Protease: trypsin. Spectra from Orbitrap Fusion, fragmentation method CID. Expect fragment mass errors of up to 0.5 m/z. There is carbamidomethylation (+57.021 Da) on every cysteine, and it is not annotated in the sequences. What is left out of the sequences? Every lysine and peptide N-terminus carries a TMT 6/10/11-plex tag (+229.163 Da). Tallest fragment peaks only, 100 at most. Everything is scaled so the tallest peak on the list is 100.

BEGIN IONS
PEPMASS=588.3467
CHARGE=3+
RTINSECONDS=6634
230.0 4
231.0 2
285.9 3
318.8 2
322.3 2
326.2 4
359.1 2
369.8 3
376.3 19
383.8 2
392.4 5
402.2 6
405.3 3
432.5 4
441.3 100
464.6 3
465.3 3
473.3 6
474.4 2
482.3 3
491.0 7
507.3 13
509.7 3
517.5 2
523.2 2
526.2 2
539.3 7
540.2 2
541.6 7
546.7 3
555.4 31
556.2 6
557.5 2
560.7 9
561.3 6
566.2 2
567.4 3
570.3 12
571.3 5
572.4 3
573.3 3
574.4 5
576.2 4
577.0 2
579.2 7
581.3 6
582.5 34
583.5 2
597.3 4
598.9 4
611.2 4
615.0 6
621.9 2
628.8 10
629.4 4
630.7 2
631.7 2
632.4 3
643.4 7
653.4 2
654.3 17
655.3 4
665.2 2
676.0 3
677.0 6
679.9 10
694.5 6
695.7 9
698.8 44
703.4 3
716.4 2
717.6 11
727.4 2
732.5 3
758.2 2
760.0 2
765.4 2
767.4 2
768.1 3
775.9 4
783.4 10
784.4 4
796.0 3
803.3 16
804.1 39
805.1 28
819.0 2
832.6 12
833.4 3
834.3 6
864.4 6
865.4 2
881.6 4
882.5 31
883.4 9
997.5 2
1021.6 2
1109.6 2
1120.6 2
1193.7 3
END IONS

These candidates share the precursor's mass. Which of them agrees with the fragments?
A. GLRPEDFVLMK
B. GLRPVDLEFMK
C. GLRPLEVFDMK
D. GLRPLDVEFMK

GLRPLDVEFMK, candidate D. The b and y ions that match come to 10 for A, 12 for B, 11 for C and 17 for D.

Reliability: 99%
Peak labels: 376.3 is y1+, 507.3 is y2+, 654.3 is y3+, 783.4 is y4+, 882.5 is y5+, 997.5 is y6+, 653.4 is b4+, 383.8 is b5++, 881.6 is b6+, 441.3 is b6++, 1109.6 is b8+, 555.4 is b8++, 628.8 is b9++, 694.5 is b10++, 765.4 is y4-H2O+, 539.3 is b3-NH3+, 582.5 is prec-H2O+++, 540.2 is b3-NH3+ 13C, 655.3 is y3+ 13C, 784.4 is y4+ 13C, 883.4 is y5+ 13C